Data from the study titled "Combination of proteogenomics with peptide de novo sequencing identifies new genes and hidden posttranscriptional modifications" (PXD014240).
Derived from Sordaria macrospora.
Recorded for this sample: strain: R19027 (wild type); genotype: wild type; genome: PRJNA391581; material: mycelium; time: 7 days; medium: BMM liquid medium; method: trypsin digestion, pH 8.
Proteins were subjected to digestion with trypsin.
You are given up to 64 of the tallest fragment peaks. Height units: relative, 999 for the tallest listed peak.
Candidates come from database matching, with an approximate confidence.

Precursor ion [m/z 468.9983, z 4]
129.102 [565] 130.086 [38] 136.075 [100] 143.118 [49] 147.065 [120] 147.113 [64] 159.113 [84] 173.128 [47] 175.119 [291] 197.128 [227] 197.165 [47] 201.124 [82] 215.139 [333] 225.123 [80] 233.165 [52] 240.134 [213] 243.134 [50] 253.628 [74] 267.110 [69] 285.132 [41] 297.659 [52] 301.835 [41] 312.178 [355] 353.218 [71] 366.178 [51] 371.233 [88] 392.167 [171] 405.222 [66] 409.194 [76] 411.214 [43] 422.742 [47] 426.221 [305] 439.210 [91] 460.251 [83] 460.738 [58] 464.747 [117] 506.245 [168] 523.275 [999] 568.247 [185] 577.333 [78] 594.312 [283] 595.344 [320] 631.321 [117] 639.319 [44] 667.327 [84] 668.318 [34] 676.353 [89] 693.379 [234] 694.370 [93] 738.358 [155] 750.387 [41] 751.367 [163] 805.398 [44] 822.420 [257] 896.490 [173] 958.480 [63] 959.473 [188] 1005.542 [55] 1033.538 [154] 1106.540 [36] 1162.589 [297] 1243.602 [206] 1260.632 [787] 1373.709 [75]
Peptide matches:
  ELEKLPGFHEVAPNHR | 0.99
Formula: C84H129N25O24 | Calculated mass: 1871.9642 Da | Share of listed intensity explained: 66% | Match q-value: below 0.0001 | Species: Sordaria macrospora | Neutral mass: 1871.964 Da | Residues the ladder does not order: E1-L2, E3-K4, P6-G7
Labelled peaks: 175.119 y1+ | 215.139 a2+ | 225.123 b2-H2O+ | 243.134 b2+ | 253.628 y4-NH3++ | 267.110 HE internal | 285.132 FH internal | 297.659 y5++ | 312.178 y2+ | 366.178 HEV internal | 409.194 y3-NH3+ | 426.221 y3+ | 439.210 PGFH internal | 464.747 parent-NH3++++ | 506.245 y4-NH3+ | 523.275 y4+ | 568.247 PGFHE internal | 594.312 y5+ | 595.344 b5-H2O+ | 676.353 y6-NH3+ | 693.379 y6+ | 805.398 y7-NH3+ | 822.420 y7+ | 896.490 b8-H2O+ | 959.473 y8+ | 1033.538 b9-H2O+ | 1106.540 y9+ | 1162.589 b10-H2O+ | 1243.602 y11-NH3+ | 1260.632 y11+ | 1373.709 y12+